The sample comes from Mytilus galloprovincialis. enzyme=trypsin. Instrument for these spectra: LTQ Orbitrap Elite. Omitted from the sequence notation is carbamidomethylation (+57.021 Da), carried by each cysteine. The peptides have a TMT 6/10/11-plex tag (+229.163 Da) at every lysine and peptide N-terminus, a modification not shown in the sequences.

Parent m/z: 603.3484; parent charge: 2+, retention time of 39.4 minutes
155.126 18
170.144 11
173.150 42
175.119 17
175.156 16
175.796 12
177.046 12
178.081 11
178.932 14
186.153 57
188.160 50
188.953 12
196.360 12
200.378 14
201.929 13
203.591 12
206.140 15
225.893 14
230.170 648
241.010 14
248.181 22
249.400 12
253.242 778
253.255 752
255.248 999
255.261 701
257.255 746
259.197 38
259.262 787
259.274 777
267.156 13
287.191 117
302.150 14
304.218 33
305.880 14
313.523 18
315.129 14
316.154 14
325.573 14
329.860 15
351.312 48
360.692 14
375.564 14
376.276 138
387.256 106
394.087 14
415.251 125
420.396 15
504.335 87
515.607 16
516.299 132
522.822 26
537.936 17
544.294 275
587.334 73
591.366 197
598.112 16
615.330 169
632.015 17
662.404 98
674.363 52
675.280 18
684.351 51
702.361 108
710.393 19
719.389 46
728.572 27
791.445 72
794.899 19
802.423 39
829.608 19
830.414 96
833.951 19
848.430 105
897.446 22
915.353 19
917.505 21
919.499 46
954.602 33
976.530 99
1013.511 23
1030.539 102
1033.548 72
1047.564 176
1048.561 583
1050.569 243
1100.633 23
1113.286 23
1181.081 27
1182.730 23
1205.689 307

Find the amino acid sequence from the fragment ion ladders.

The neutral mass calculated from the precursor m/z 603.3484 and charge 2+ is 1204.682 Da.

y series, C-terminal residue first, counted from water plus a proton (19.018):
y1 376.276: +357.258 = K(+229.16)
y2 504.335: +128.059 = Q
y3 591.366: +87.031 = S
y4 662.404: +71.038 = A
y5 791.445: +129.041 = E
y6 919.499: +128.054 = Q
Last y -> MH+ (whole peptide): 286.19 = G with the terminal +229.16

Series: b; read from: N-terminus; start: a proton (1.007):
b1 287.191: +286.184 = G with the terminal +229.16
b2 415.251: +128.060 = Q
b3 544.294: +129.043 = E
b4 615.330: +71.036 = A
b5 702.361: +87.031 = S
b6 830.414: +128.053 = Q
Step from the final b ion to the whole peptide (MH+ - H2O): 357.26 = K(+229.16)

The matched peptide reads GQEASQK and has a calculated mass of 1204.682 Da.

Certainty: high, 99%
Assigned peaks:
376.28: y1 +K
504.34: y2 +Q
591.37: y3 +S
662.40: y4 +A
791.45: y5 +E
919.50: y6 +Q
287.19: b1 +G
415.25: b2 +Q
544.29: b3 +E
615.33: b4 +A
702.36: b5 +S
830.41: b6 +Q
684.35: b5-H2O
259.20: a1
387.26: a2
516.30: a3
587.33: a4
674.36: a5
802.42: a6
1205.69: parent
230.17: intact tag